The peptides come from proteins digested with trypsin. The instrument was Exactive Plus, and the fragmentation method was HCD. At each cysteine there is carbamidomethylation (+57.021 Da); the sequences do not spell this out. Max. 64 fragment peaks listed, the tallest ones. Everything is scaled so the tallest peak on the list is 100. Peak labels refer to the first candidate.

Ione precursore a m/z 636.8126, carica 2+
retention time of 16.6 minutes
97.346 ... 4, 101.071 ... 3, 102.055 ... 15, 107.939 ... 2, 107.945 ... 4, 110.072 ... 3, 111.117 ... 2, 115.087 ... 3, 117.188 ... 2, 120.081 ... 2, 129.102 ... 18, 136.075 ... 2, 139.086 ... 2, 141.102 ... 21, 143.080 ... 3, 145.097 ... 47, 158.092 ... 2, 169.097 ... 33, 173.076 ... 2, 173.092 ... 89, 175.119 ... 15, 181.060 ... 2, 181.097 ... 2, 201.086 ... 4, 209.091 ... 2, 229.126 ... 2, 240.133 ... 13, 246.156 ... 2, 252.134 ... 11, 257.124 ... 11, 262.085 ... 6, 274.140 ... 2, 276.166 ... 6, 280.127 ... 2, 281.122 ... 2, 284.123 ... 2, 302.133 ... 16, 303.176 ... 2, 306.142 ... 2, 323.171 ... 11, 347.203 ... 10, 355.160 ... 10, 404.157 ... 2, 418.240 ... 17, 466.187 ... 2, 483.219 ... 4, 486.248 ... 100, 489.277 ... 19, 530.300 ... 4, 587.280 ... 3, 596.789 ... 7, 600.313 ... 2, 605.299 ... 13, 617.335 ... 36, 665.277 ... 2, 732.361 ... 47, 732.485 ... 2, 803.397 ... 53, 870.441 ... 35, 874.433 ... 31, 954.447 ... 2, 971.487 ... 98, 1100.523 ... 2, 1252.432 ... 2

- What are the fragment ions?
  175.119 -> y1+ +R, 276.166 -> y2+ +T, 347.203 -> y3+ +A, 418.240 -> y4+ +A, 489.277 -> y5+ +A, 617.335 -> y6+ +Q, 732.361 -> y7+ +D, 803.397 -> y8+ +A, 874.433 -> y9+ +A, 971.487 -> y10+ +P, 486.248 -> y10++, 1100.523 -> y11+ +E, 173.092 -> b2+ +TA, 302.133 -> b3+ +E, 158.092 -> y1-NH3+, 600.313 -> y6-NH3+, 284.123 -> b3-H2O+, 145.097 -> a2+, 274.140 -> a3+, 141.102 -> internal PA-CO, 169.097 -> internal PA, 201.086 -> internal AE, 240.133 -> internal PAA, 355.160 -> internal PAAD, 483.219 -> internal PAADQ, 101.071 -> imm Q, 102.055 -> imm E

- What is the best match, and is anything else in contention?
  TAEPAADQAAATR (confidence 0.99)
Probably mixed in: AANM(ox)PNENIQR, 2+, precursor 637.30. Ions: 143.080 -> b2+, 257.124 -> b3+, 303.176 -> y2+, 404.157 -> b4+, 530.300 -> y4+, 870.441 -> y7+